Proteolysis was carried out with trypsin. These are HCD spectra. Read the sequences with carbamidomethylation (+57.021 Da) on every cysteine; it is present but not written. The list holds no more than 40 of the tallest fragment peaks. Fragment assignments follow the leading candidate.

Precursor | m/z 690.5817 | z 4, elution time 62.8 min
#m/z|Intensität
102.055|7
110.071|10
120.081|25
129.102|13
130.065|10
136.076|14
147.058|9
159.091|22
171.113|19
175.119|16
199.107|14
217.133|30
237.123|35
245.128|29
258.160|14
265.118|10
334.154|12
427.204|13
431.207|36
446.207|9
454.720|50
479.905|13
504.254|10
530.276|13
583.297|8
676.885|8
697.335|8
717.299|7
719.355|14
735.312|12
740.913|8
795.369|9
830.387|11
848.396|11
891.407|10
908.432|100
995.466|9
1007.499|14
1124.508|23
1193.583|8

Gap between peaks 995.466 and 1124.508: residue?
The interval measures 129.042 and matches glutamate (E), residue mass 129.043.

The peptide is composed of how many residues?
The peptide has 23 residues.

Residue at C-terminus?
Arginine, symbol R.

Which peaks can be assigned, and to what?
175.119: y1 | 427.204: y3 | 583.297: y5 | 697.335: y6 | 908.432: y8 | 454.720: y8^2 | 1007.499: y9 | 504.254: y9^2 | 1193.583: y10 | 719.355: y12^2 | 479.905: y12^3 | 265.118: b2 | 735.312: b6 | 848.396: b7 | 995.466: b8 | 1124.508: b9 | 891.407: y8-NH3 | 446.207: y8-NH3^2 | 717.299: b6-H2O | 830.387: b7-H2O | 237.123: a2 | 171.113: int(PT-CO) | 199.107: int(PT) | 217.133: int(PF-CO) | 245.128: int(PF) | 334.154: int(FW) | 431.207: int(PFW) | 530.276: int(PFWV) | 102.055: imm(E) | 110.071: imm(H) | 120.081: imm(F) | 136.076: imm(Y) | 159.091: imm(W)

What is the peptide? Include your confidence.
{"TYMTHTIFEPTPFWVPNNGVHDR": 0.99}